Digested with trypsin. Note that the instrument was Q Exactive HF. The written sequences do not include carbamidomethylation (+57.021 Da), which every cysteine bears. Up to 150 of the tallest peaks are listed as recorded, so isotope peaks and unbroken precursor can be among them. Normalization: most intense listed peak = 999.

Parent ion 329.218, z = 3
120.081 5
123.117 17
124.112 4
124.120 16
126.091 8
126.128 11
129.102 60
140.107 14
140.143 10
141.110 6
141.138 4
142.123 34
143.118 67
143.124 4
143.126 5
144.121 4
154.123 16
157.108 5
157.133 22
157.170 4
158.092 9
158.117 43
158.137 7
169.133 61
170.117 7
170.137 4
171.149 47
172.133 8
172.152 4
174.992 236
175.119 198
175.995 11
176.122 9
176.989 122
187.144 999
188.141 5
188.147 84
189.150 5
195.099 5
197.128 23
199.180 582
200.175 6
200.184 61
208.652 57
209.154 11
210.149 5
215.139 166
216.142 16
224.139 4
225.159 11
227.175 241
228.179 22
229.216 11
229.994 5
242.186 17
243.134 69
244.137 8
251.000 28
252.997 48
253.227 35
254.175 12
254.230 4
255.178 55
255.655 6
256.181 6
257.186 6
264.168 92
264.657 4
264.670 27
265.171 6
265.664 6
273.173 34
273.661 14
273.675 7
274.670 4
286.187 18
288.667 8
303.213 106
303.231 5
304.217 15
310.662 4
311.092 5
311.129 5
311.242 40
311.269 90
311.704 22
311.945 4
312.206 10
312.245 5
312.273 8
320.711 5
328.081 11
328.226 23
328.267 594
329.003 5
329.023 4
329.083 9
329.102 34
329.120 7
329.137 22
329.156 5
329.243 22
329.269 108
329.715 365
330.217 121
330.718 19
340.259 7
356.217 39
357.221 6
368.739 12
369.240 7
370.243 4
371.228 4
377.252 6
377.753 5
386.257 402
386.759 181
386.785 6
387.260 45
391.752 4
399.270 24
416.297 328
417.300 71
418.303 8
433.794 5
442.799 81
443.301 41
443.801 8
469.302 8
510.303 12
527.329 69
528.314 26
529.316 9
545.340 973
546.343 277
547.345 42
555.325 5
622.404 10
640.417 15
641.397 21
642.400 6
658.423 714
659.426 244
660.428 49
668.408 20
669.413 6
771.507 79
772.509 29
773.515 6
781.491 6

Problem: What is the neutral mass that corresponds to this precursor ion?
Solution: 984.632 Da, from (m/z − 1.00728) × 3.

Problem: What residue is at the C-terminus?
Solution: Arginine, R.

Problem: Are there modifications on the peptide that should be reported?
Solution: Modifications to report: none.

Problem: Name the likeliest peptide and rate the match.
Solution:
* TLLLELKR - almost certain, 99%

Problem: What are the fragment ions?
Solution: 175.12 y1; 303.21 y2; 416.30 y3; 208.65 y3(2+); 545.34 y4; 273.17 y4(2+); 658.42 y5; 771.51 y6; 386.26 y6(2+); 442.80 y7(2+); 215.14 b2; 157.11 y1-18; 158.09 y1-17; 286.19 y2-17; 399.27 y3-17; 527.33 y4-18; 528.31 y4-17; 264.17 y4-18(2+); 264.66 y4-17(2+); 640.42 y5-18; 641.40 y5-17; 320.71 y5-18(2+); 377.25 y6-18(2+); 433.79 y7-18(2+); 197.13 b2-18; 187.14 a2; 199.18 internal LL-28; 227.18 internal LL; 242.19 internal LK; 243.13 internal LE; 340.26 internal LLL; 356.22 internal LLE; 371.23 internal ELK; 469.30 internal LLLE; 176.12 y1 M+1; 188.15 a2 M+1; 189.15 a2 M+2; 200.18 internal LL-28 M+1; 209.15 y3(2+) M+1; 216.14 b2 M+1; 228.18 internal LL M+1; 244.14 internal LE M+1; 264.67 y4-18(2+) M+1; 265.17 y4-18(2+) M+2; 273.68 y4(2+) M+1; 304.22 y2 M+1; 357.22 internal LLE M+1; 377.75 y6-18(2+) M+1; 386.76 y6(2+) M+1; 387.26 y6(2+) M+2; 417.30 y3 M+1; 418.30 y3 M+2; 443.30 y7(2+) M+1; 443.80 y7(2+) M+2; 529.32 y4-17 M+1; 546.34 y4 M+1; 547.35 y4 M+2; 642.40 y5-17 M+1; 659.43 y5 M+1; 660.43 y5 M+2; 772.51 y6 M+1; 773.52 y6 M+2

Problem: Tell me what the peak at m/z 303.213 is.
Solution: m/z 303.213 = y2; the last 2 residues (KR), charge 1+.

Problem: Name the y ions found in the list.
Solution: y1, y2, y3, y4, y5, y6 and y7.